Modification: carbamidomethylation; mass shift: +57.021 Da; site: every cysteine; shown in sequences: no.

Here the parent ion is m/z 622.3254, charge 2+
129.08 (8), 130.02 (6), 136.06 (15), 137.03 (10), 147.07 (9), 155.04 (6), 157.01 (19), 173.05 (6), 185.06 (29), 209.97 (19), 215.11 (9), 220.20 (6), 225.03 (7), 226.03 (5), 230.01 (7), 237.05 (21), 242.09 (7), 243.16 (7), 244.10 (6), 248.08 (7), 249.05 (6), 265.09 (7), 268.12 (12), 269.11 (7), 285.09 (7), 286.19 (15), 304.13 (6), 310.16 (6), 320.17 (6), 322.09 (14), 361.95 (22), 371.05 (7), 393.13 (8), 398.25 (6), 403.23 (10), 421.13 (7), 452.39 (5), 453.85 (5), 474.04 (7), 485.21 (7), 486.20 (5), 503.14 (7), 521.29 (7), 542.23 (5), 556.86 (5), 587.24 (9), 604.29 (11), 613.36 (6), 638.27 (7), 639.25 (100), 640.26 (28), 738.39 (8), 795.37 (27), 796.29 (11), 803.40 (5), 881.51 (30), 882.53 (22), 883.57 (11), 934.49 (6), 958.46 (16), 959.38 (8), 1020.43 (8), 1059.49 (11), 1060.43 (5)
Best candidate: LATYGVPGSENK(+8) (99%)
Mods: a heavy SILAC label on K12
Calculated monoisotopic mass: 1242.6336 Da
Error: +2.2 ppm
Matched intensity: 47%
Bonds covered: 8 of 11
Protein match: Mediator of RNA polymerase II transcription subunit 5 (NUT1, P53114)
Location: 944-955
Species: Saccharomyces cerevisiae
Precursor neutral mass: 1242.636 Da
Stretches of unproven order: L1-A2, S9-N11
Explained peaks: 155.04: y1, 485.21: y4, 542.23: y5, 639.25: y6, 320.17: y6²⁺, 738.39: y7, 795.37: y8, 958.46: y9, 1059.49: y10, 185.06: b2, 286.19: b3, 268.12: b3-H2O, 587.24: b6-H2O, 157.01: a2, 421.13: a4, 613.36: p-H2O²⁺, 136.06: imm Y, 640.26: y6 iso1, 796.29: y8 iso1, 959.38: y9 iso1, 1060.43: y10 iso1

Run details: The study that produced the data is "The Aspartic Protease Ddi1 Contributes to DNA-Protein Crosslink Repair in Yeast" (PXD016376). Organism of origin: Saccharomyces cerevisiae. The study asks whether the conserved aspartic protease Ddi1 helps repair DNA-protein crosslinks in budding yeast. Chromatin from yeast lacking WSS1 and DDI1, complemented with either wild-type DDI1 or the protease-dead ddi1-D220A and treated with hydroxyurea, was compared by SILAC proteomics. The sample: material: chromatin fraction. Digestion protease: trypsin. Fragmentation was carried out by HCD, with Orbitrap Fusion as the instrument. The fragment scans are low resolution (about ±0.5 m/z).